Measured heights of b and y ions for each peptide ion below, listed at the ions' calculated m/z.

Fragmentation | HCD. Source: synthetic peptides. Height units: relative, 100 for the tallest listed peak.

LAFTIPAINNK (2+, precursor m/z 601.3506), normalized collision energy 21
185.128 10 b2
332.197 6 b3
375.199 3 y3
385.232 1 y7^2
433.245 13 b4
509.290 20 y9^2
546.329 21 b5
656.373 100 y6
769.457 8 y7
870.504 10 y8
1017.573 8 y9
1088.610 1 y10

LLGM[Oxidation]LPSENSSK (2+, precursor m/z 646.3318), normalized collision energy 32
147.113 2 y1
227.175 19 b2
234.145 2 y2
284.197 13 b3
321.177 3 y3
374.677 3 y7^2
431.232 21 b4
435.220 8 y4
544.316 3 b5
564.262 4 y5
589.790 3 y11^2
651.294 6 y6
748.347 100 y7
861.431 23 y8
1008.467 3 y9
1065.488 31 y10
1178.572 2 y11

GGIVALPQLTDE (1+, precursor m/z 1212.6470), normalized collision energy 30
228.134 7 b3
263.087 4 y2
327.203 7 b4
364.135 2 y3
398.240 38 b5
477.219 9 y4
511.324 12 b6
605.278 3 y5
702.330 100 y6
736.435 6 b8
815.415 12 y7
849.519 3 b9

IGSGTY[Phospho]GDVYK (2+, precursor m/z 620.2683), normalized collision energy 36
147.113 81 y1
171.113 95 b2
258.145 10 b3
310.176 100 y2
409.245 59 y3
463.189 45 y7^2
491.700 39 y8^2
524.271 18 y4
535.216 8 y9^2
581.293 73 y5
824.323 90 y6
831.292 8 b8
925.370 45 y7
982.392 67 y8
1069.424 33 y9
1126.445 96 y10

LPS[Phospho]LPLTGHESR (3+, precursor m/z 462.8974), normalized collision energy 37
175.119 18 y1
211.144 29 b2
262.151 39 y2
264.630 23 y4^2
293.141 10 y5^2
343.664 15 y6^2
378.142 7 b3
391.194 29 y3
400.206 10 y7^2
448.733 78 y8^2
491.227 1 b4
505.275 2 y9^2
528.253 20 y4
585.274 55 y5
588.279 3 b5
686.322 100 y6
799.406 44 y7
896.458 54 y8
1009.543 2 y9

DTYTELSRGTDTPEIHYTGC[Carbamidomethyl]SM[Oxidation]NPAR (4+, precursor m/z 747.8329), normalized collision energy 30
175.119 6 y1
217.082 43 b2
343.209 10 y3
380.145 4 b3
457.252 7 y4
481.193 5 b4
550.245 1 y14^3
604.287 6 y5
655.274 23 y11^2
691.319 7 y6
694.320 3 b18^3
711.816 19 y12^2
713.327 4 b19^3
726.993 4 y19^3
756.004 18 y20^3
793.699 30 y21^3
824.864 18 y14^2
836.713 44 y22^3
870.395 100 y23^3
875.388 24 y15^2
908.371 19 y8
924.750 68 y24^3
1009.419 33 y9
1011.936 4 y18^2
1023.474 13 b9
1124.522 4 b10
1172.482 26 y10
1309.541 6 y11

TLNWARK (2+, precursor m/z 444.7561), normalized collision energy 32
147.113 4 y1
215.139 19 b2
280.669 1 y4^2
303.214 2 y2
329.182 8 b3
337.690 12 y5^2
374.251 14 y3
394.232 9 y6^2
560.330 25 y4
674.373 100 y5
742.399 1 b6
787.457 4 y6

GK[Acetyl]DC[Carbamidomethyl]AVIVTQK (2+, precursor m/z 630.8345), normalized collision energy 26
147.113 8 y1
228.134 61 b2
275.171 8 y2
343.161 27 b3
376.219 55 y3
475.287 38 y4
503.192 6 b4
574.229 10 b5
588.372 46 y5
602.324 8 y10^2
673.297 16 b6
687.440 26 y6
758.477 22 y7
786.381 11 b7
885.450 8 b8
918.508 32 y8
986.498 1 b9
1033.535 100 y9
1114.556 1 b10

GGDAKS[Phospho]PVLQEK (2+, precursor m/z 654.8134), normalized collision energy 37
115.050 14 b2
147.113 87 y1
230.077 89 b3
276.155 46 y2
301.114 41 b4
404.214 35 y3
429.209 13 b5
517.298 69 y4
596.208 11 b6
713.419 100 y6
792.329 10 b8
905.413 9 b9

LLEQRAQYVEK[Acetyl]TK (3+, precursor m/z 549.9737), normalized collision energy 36
147.113 12 y1
227.175 13 b2
248.160 23 y2
418.266 19 y3
547.309 17 y4
582.822 5 y9^2
646.377 11 y5
646.852 39 y10^2
711.373 100 y11^2
767.915 53 y12^2
809.440 10 y6
839.473 3 b7
937.499 2 y7
1002.537 1 b8
1008.536 4 y8
1164.637 1 y9

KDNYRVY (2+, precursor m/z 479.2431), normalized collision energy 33
182.081 21 y1
244.129 5 b2
281.150 3 y2
339.172 8 b5^2
388.706 2 b6^2
437.251 6 y3
521.235 1 b4
600.314 14 y4
714.357 52 y5
829.384 100 y6

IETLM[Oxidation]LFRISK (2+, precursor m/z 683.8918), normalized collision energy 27
147.113 45 y1
234.145 35 y2
243.134 60 b2
344.182 38 b3
347.229 7 y3
503.330 27 y4
510.781 7 b8^2
562.828 100 y9^2
567.323 11 b9^2
604.301 27 b5
610.839 13 b10^2
627.350 31 y10^2
650.398 42 y5
763.482 29 y6
910.518 47 y7
1020.555 22 b8
1023.602 11 y8
1124.650 44 y9
1220.671 31 b10
1253.692 7 y10